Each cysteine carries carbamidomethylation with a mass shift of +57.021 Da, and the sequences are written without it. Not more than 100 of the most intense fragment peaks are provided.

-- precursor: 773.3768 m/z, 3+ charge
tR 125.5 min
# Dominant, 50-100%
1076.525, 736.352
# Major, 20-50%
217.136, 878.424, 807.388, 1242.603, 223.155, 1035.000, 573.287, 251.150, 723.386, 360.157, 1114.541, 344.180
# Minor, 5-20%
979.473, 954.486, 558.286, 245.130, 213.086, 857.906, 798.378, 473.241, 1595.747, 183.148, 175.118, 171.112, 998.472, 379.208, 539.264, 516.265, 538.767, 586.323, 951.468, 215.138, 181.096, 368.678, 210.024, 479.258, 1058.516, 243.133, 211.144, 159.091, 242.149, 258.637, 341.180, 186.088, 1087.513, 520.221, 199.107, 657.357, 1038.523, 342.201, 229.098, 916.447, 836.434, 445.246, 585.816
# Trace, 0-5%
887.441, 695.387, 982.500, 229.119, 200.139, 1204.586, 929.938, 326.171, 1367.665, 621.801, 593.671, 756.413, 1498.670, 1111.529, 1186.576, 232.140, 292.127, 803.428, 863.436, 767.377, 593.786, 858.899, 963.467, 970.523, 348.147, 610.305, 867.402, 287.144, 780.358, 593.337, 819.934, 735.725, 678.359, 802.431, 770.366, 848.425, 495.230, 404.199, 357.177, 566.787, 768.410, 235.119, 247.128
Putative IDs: {"MLDLLHPMYQPTAAYGHFGR": "high"}
Modified residues: none
Theoretical neutral mass: 2317.1136 Da
Mass error: -2.2 ppm
Share of listed intensity explained: 74%
Backbone bonds with an ion: 18 of 19
Order not shown by the fragments: M1-L2
Peak annotations:
- 175.118: y1 +R
- 232.140: y2 +G
- 379.208: y3 +F
- 516.265: y4 +H
- 258.637: y4^2
- 573.287: y5 +G
- 287.144: y5^2
- 736.352: y6 +Y
- 368.678: y6^2
- 807.388: y7 +A
- 404.199: y7^2
- 878.424: y8 +A
- 979.473: y9 +T
- 1076.525: y10 +P
- 538.767: y10^2
- 1204.586: y11 +Q
- 1498.670: y13 +MY
- 1595.747: y14 +P
- 798.378: y14^2
- 245.130: b2 +ML
- 360.157: b3 +D
- 473.241: b4 +L
- 586.323: b5 +L
- 723.386: b6 +H
- 951.468: b8 +PM
- 1114.541: b9 +Y
- 1242.603: b10 +Q
- 621.801: b10^2
- 1058.516: y10-18
- 1186.576: y11-18
- 593.786: y11-18^2
- 857.906: y15-18^2
- 802.431: b7-18
- 1035.000: b18-18^2
- 217.136: a2
- 445.246: a4
- 695.387: a6
- 767.377: prec-18^3
- 171.112: int(PT-28)
- 181.096: int(PT-18)
- 199.107: int(PT)
- 223.155: int(LH-28)
- 229.098: int(PM)
- 229.119: int(LD)
- 235.119: int(HP)
- 251.150: int(LH)
- 292.127: int(YQ)
- 341.180: int(PTAA)
- 342.201: int(LDL)
- 479.258: int(DLLH)
- 520.221: int(PMYQ)
- 539.264: y10^2 M+1

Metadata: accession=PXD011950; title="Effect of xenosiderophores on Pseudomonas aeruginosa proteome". Sample organism: Pseudomonas aeruginosa PAO1. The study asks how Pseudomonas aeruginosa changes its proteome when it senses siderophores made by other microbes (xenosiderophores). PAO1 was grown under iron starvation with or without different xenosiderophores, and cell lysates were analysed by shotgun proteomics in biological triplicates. Experimental condition: strain: PAO1; material: cell lysate; medium: iron-starvation medium. Protein cleavage by trypsin. The mass spectrometer was Q Exactive.